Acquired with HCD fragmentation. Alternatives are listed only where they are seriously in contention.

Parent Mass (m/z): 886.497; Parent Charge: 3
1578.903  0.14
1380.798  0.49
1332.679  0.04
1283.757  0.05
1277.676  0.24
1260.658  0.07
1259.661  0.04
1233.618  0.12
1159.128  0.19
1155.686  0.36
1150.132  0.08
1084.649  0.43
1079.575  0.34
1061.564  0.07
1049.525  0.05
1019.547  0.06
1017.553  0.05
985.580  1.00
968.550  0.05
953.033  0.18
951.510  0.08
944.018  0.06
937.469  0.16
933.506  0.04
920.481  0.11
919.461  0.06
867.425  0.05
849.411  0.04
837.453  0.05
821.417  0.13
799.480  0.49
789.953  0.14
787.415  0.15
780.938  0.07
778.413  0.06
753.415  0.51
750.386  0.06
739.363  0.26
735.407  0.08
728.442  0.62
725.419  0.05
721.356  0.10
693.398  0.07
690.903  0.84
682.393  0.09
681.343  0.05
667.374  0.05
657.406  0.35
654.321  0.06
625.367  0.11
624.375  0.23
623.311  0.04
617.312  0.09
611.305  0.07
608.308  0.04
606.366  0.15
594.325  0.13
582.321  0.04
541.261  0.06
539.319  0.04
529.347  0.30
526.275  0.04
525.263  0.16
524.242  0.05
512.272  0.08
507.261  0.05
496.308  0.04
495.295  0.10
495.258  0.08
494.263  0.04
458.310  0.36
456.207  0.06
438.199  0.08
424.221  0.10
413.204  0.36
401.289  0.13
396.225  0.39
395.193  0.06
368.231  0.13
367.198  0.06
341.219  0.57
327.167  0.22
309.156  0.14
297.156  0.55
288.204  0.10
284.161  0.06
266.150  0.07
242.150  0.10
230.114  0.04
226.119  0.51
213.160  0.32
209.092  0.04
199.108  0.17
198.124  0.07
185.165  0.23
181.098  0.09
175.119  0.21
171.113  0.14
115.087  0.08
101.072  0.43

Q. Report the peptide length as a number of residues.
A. Residue count: 26.

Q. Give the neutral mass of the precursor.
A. The expression (m/z − 1.00728) × 3 evaluates to 2656.469 Da.

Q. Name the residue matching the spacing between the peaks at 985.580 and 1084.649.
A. Gap 99.069: valine (V), residue mass 99.068.

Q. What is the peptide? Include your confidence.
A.
1. VLQPSVEPTQPTPQAVVSAAQAGLLR - 99%

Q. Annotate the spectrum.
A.
- 101.072: imm(Q)
- 171.113: internal AV
- 175.119: y1
- 181.098: internal PT-H2O
- 185.165: a2
- 198.124: internal QP-CO
- 199.108: internal PT
- 213.160: b2
- 226.119: internal QP
- 230.114: internal TQ
- 242.150: internal LQ
- 266.150: internal PSV-H2O
- 284.161: internal PSV
- 288.204: y2
- 297.156: internal PQA
- 309.156: internal PTQ-H2O
- 327.167: internal PTQ
- 341.219: b3
- 396.225: internal PQAV
- 401.289: y3
- 413.204: internal PSVE
- 424.221: internal PTQP
- 456.207: internal EPTQ
- 458.310: y4
- 495.258: internal PTPQA
- 495.295: internal PQAVV
- 529.347: y5
- 594.325: internal PTPQAV
- 606.366: b6-H2O
- 611.305: internal PSVEPT
- 624.375: b6
- 657.406: y6
- 682.393: y14-NH3^2
- 690.903: y14^2
- 725.419: a7
- 728.442: y7
- 735.407: b7-H2O
- 753.415: b7
- 789.953: y16^2
- 799.480: y8
- 933.506: b9-H2O
- 951.510: b9
- 953.033: y19^2
- 968.550: y10-NH3
- 985.580: y10
- 1017.553: y20^2
- 1061.564: b10-H2O
- 1079.575: b10
- 1084.649: y11
- 1150.132: y23-H2O^2
- 1155.686: y12
- 1159.128: y23^2
- 1259.661: b12-H2O
- 1260.658: b12-NH3
- 1277.676: b12
- 1283.757: y13
- 1380.798: y14
- 1578.903: y16

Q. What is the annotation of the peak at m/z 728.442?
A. Ion y7 is the peak at m/z 728.442: the last 7 residues (AQAGLLR), charge 1+.

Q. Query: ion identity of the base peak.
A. Assignment for m/z 985.580: y10, i.e. the last 10 residues (VSAAQAGLLR), charge 1+.